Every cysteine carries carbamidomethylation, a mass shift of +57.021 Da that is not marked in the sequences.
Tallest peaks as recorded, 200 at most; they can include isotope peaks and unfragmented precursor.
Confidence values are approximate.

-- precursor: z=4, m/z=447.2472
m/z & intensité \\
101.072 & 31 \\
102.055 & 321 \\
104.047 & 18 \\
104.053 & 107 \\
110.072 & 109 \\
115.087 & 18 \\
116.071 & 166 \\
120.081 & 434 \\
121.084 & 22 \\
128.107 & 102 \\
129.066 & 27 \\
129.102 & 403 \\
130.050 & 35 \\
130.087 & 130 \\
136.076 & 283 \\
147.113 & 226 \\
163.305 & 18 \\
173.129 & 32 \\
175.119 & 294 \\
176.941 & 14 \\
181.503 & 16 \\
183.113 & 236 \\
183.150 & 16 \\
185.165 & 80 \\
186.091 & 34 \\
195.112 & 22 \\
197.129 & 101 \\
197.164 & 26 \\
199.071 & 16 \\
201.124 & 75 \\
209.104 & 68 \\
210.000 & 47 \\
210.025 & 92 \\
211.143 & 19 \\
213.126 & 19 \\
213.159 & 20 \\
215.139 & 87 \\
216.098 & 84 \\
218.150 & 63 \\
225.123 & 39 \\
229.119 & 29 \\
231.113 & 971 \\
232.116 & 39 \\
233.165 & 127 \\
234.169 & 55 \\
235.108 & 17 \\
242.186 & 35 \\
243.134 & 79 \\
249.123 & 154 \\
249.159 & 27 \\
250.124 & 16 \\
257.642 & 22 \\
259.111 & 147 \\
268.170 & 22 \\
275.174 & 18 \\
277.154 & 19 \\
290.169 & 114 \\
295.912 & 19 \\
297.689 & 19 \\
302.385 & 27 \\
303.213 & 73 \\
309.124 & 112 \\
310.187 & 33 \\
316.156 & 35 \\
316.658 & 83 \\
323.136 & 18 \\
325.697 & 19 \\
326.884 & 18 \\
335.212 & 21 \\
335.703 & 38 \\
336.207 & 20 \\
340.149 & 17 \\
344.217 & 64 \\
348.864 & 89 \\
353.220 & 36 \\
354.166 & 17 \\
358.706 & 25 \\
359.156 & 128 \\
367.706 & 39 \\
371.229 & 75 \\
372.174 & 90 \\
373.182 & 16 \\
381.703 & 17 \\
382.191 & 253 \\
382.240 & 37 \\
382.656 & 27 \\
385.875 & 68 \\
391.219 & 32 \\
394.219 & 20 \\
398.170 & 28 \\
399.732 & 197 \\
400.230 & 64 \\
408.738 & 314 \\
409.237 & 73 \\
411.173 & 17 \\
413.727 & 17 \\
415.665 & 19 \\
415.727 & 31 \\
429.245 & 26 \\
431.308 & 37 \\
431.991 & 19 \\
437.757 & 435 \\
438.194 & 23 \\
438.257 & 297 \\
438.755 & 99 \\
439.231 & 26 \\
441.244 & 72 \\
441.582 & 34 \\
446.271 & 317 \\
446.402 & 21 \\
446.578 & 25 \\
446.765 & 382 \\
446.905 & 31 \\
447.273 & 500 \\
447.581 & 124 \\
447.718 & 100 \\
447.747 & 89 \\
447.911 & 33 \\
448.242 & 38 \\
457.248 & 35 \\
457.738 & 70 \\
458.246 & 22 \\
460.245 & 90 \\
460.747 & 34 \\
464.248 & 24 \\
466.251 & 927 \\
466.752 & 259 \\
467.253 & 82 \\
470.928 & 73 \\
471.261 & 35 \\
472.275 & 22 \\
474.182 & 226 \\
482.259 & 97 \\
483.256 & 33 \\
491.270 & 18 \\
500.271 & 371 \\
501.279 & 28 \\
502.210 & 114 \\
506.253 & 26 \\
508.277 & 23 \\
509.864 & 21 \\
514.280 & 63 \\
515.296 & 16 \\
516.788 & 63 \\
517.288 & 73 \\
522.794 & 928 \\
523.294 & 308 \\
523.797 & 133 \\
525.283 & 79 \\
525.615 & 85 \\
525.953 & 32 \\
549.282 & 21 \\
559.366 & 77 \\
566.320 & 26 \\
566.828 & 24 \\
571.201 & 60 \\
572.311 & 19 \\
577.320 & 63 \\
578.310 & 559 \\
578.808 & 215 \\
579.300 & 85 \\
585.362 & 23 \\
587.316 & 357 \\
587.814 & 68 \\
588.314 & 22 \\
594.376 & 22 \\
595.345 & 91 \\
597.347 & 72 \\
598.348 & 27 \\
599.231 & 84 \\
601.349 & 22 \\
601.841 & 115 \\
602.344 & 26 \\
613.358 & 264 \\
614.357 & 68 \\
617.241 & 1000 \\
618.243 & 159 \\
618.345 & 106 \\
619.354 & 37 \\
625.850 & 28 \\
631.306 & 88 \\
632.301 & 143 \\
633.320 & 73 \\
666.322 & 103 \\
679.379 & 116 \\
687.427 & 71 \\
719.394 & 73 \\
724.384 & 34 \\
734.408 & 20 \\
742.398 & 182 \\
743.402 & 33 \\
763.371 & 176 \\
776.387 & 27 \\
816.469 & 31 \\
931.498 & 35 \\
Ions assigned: y1 175.119, y2 303.213, y3 431.308, y4 559.366, y5 687.427, y5^2 344.217, y6 816.469, y6^2 408.738, y7 931.498, y7^2 466.251, y8^2 522.794, y8^3 348.864, y9^2 587.316, b2 242.186, b3 371.229, b4 500.271, b5 613.358, b6 742.398, y5-NH3^2 335.703, y6-H2O^2 399.732, y7-H2O^2 457.248, y7-NH3^2 457.738, y8-NH3^2 514.280, y9-H2O^2 578.310, b3-H2O 353.220, b4-H2O 482.259, b5-H2O 595.345, b6-H2O 724.384, a4 472.275, a5 585.362, internal LEE-H2O 354.166, internal LEE 372.174, Q immonium 101.072, E immonium 102.055, y5-NH3^2 iso1 336.207, y6-H2O^2 iso1 400.230, y6^2 iso1 409.237, y7^2 iso1 466.752, y7^2 iso2 467.253, b4 iso1 501.279, y8^2 iso1 523.294, y8^2 iso2 523.797, y9-H2O^2 iso1 578.808, y9^2 iso1 587.814, y9^2 iso2 588.314, b5 iso1 614.357, b6 iso1 743.402
Best match: KLEELELDEQQKKR
Assignment confidence: very high
Modifications: none; Formula: C76H132N22O27; Theoretical neutral mass: 1784.9632 Da; Error: -2.0 ppm; Cleavages seen: 12 of 13; Source protein: Dual specificity mitogen-activated protein kinase kinase 2 (MAP2K2, P36507); Protein's organism: Homo sapiens; Measured neutral mass: 1784.960 Da; Order not shown by the fragments: K1-L2

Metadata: The sample was prepared from Homo sapiens. The sample: material: cultured breast cancer cells. Proteolytic enzyme: trypsin. Acquired with HCD fragmentation.